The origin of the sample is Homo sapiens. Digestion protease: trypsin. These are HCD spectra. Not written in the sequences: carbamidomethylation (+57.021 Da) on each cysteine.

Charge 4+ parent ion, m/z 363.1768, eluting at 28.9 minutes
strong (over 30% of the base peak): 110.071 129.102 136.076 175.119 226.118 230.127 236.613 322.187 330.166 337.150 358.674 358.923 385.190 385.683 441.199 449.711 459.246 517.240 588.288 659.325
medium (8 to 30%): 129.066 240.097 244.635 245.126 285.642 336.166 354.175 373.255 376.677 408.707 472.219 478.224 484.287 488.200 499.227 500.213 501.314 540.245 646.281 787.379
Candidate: QNKYEQAEHFR
Estimated probability: 99%
Alternative assignments: none
Molecular formula: C63H92N20O20; Mass error: -1.1 ppm; Matched intensity: 69%; Backbone bonds with an ion: 7 of 10; Protein's organism: Homo sapiens; Neutral mass: 1448.678 Da; Order not shown by the fragments: Q1-K3, Y4-E5
What each peak is:
mz,ion
136.076,imm Y
322.187,y2
459.246,y3
358.674,parent-H2O⁴⁺
385.683,y6-NH3²⁺
230.127,y3²⁺
449.711,y7-H2O²⁺
175.119,y1
659.325,y5
588.288,y4
517.240,b4-NH3
385.190,y6-H2O²⁺
358.923,parent-NH3⁴⁺
110.071,imm H
330.166,y5²⁺
354.175,b3-NH3
646.281,b5-NH3
285.642,y4-H2O²⁺
540.245,y8²⁺
787.379,y6